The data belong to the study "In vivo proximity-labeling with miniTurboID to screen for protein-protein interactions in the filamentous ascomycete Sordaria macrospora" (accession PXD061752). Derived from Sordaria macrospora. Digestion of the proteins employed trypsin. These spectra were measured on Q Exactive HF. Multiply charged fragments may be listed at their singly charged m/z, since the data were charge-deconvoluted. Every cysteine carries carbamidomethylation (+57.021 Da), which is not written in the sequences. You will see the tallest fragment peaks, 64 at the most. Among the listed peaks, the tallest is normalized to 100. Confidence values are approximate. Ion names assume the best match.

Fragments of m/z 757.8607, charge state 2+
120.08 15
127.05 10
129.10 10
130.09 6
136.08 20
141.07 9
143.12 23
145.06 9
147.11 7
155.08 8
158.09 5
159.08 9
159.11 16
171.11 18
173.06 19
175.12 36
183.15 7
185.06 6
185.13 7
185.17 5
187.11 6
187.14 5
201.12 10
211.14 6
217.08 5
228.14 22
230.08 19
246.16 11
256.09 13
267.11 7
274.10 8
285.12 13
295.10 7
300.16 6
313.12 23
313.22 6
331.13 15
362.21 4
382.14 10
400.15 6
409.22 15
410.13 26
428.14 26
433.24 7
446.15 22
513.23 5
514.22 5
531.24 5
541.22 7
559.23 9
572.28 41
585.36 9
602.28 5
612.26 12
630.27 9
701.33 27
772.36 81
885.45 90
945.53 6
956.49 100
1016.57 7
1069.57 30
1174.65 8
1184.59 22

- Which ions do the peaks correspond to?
  y1 (175.12); y2 (246.16); y3 (409.22); y4 (572.28); y5 (701.33); y6 (772.36); y7 (885.45); y8 (956.49); y9 (1069.57); y10 (1184.59); b2 (173.06); b3 (230.08); b4 (331.13); b5 (446.15); b6 (559.23); b7 (630.27); y1-NH3 (158.09); b4-H2O (313.12); b5-H2O (428.14); b6-H2O (541.22); b7-H2O (612.26); a2 (145.06); a6 (531.24); a7 (602.28); internal LA (185.13); internal TD (217.08); internal GTD-H2O (256.09); internal GTD (274.10); internal DLA (300.16); Imm-Y (136.08)

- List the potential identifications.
  #1 N(+0.98)GGTDLALAEYYAR: 99%